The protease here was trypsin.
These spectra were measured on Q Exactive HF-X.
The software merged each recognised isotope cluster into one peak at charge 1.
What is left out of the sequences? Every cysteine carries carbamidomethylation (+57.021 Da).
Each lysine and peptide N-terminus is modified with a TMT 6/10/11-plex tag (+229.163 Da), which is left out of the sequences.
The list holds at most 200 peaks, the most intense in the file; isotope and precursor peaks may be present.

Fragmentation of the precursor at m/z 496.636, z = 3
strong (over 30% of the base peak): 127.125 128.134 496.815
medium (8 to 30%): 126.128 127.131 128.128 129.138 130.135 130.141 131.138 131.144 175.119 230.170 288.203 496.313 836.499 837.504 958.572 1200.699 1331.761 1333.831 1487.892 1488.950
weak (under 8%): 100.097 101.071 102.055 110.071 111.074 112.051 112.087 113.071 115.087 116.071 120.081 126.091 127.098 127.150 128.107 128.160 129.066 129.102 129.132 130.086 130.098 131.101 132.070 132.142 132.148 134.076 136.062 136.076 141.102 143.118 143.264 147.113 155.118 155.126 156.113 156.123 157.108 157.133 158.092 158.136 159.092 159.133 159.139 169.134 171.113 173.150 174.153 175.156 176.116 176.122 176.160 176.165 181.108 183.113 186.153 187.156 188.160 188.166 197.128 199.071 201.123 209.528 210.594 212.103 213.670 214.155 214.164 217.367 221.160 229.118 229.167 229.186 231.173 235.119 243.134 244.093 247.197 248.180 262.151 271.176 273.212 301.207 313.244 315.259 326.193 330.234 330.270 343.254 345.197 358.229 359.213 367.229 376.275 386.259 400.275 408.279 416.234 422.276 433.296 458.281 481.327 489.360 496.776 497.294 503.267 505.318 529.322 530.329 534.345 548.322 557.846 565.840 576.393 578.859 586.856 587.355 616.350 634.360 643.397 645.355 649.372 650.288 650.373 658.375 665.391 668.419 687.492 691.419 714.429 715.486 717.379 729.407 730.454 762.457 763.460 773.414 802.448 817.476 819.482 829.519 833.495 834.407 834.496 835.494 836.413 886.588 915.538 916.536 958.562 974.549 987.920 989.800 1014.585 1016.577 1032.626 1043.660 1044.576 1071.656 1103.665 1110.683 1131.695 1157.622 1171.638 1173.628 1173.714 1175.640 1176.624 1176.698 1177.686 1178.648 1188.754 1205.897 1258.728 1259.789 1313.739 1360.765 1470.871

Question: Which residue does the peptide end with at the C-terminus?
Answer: R, arginine.

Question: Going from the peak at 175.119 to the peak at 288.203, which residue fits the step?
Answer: The spacing of 113.084 matches leucine or isoleucine (L/I), whose residue mass is 113.084.

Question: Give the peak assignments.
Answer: 175.119 y1 +R | 288.203 y2 +I | 530.329 y4 +LE | 645.355 y5 +D | 773.414 y6 +Q | 565.840 y7²⁺ +K | 358.229 b1 +Q | 715.486 b2 +K | 422.276 b3²⁺ +Q | 958.572 b4 +D | 1071.656 b5 +L | 1200.699 b6 +E | 157.108 y1-H2O | 158.092 y1-NH3 | 271.176 y2-NH3 | 330.234 a1 | 687.492 a2 | 1043.660 a5 | 1487.892 prec | 101.071 immonium Q | 102.055 immonium E | 112.087 immonium R-NH3 | 230.170 whole tag | 126.128 tag reporter | 127.125 tag reporter | 127.131 tag reporter | 128.128 tag reporter | 128.134 tag reporter | 129.132 tag reporter | 129.138 tag reporter | 130.135 tag reporter | 130.141 tag reporter | 131.138 tag reporter | 131.144 tag reporter | 132.142 tag reporter iso1 | 132.148 tag reporter iso1 | 176.122 y1 iso1 | 231.173 whole tag iso1

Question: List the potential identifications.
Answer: QKQDLEIR, probability 99%